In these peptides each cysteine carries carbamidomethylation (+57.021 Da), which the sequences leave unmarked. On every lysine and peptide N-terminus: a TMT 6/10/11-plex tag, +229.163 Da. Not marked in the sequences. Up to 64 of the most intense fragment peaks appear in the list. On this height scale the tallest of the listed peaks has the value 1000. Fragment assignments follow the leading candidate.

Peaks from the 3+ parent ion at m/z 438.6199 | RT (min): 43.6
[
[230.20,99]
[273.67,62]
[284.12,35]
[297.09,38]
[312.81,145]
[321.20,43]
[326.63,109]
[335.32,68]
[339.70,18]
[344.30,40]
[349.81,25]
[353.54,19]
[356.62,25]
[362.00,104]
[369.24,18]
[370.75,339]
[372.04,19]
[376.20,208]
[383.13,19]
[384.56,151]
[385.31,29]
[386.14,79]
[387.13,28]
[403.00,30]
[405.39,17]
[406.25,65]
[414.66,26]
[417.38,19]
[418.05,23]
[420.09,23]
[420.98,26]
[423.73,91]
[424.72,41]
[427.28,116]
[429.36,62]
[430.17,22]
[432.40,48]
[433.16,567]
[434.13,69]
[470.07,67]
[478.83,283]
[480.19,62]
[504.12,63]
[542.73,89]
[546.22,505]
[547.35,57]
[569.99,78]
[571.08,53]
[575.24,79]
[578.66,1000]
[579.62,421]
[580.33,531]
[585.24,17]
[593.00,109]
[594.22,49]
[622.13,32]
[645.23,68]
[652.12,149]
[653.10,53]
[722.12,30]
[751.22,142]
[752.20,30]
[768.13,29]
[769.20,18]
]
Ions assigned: 376.20 [y1], 384.56 [b4 2+], 386.14 [b1], 387.13 [b1 M+1], 433.16 [y2], 434.13 [y2 M+1], 546.22 [y3], 547.35 [y3 M+1]
Hits:
1. RPWVLGK	very strong
Elemental formula: C57[13C]8H106N14[15N]2O12; Bonds covered: 4 of 6; Species: Mus musculus; Measured neutral mass: 1312.838 Da

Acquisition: The sample originates from Mus musculus. The proteins were cleaved with trypsin. Fragmentation | CID. Fragment tolerance: 0.5 m/z.